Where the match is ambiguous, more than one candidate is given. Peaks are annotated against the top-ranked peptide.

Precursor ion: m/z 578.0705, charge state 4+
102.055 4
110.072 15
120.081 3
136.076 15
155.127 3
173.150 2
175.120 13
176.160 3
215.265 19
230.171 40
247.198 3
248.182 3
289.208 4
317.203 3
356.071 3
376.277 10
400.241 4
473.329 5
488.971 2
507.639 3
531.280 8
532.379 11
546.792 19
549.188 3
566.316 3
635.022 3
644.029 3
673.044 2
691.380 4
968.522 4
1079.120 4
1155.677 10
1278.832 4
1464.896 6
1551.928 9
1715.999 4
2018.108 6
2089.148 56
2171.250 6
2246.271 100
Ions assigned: 102.055 -> Imm-E; 120.081 -> Imm-F; 136.076 -> Imm-Y; 175.120 -> y1; 230.171 -> tag ion; 289.208 -> a1; 317.203 -> b1; 400.241 -> b2-64; 488.971 -> y8^3; 531.280 -> b3-64; 532.379 -> y2; 1278.832 -> y6; 1464.896 -> y8; 1551.928 -> y9
Candidate: [TMT6plex]-SM[Oxidation]MYSGELK[TMT6plex]FEK[TMT6plex]R (moderate); alternatively [TMT6plex]-SMM[Oxidation]YSGELK[TMT6plex]FEK[TMT6plex]R (very low)
Protein: Inosine-5'-monophosphate dehydrogenase 1 (IMPDH1, P20839); Protein positions: 481-493; Organism: Homo sapiens

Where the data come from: Taxonomy: Homo sapiens. Proteolysis was carried out with trypsin. The mass spectrometer used for acquisition was Q Exactive HF-X. Where isotope peaks gave a fragment's charge, it was converted to its singly charged m/z.